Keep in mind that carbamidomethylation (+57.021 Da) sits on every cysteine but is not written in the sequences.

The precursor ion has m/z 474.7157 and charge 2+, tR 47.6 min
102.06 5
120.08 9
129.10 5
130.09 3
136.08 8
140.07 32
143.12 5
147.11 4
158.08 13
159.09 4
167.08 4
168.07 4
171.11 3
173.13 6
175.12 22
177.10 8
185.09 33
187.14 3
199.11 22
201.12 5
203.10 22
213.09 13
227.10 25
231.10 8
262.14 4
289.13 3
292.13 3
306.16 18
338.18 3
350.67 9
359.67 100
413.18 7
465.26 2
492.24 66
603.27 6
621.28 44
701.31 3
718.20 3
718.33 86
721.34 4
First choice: ETPEWMR
Reliability: secure, 99%
Alternatives: nothing close
Chemical formula: C41H61N11O13S
Theoretical neutral mass: 947.4171 Da
Precursor error: -0.3 ppm
Explained intensity: 74%
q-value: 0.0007
Precursor neutral mass: 947.417 Da
Fragment ions:
359.67: y5++
718.33: y5
492.24: y3
621.28: y4
227.10: int. PE
203.10: a2
175.12: y1
199.11: int. TP
306.16: y2
213.09: b2-H2O
350.67: y5-H2O++
231.10: b2
413.18: int. PEW
603.27: y4-H2O
102.06: a1
159.09: imm W
701.31: y5-NH3
289.13: y2-NH3
171.11: int. TP-CO

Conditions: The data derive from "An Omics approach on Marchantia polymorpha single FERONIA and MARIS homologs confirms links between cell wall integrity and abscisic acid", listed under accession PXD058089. Biological source: Marchantia polymorpha. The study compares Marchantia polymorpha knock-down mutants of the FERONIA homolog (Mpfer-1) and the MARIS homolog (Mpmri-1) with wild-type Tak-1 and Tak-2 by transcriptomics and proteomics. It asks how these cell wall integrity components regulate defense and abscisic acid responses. The sample: run type: fraction series; material: thallus with rhizoids; pooled conditions: Tak-1, Tak-2, Mpfer-1, Mpmri-1; extract: strong cation exchange fractionation; fraction: SCX fraction 7. Enzymatic digestion was performed using trypsin. Peptides were fragmented with HCD and the spectra were recorded on Q Exactive Plus.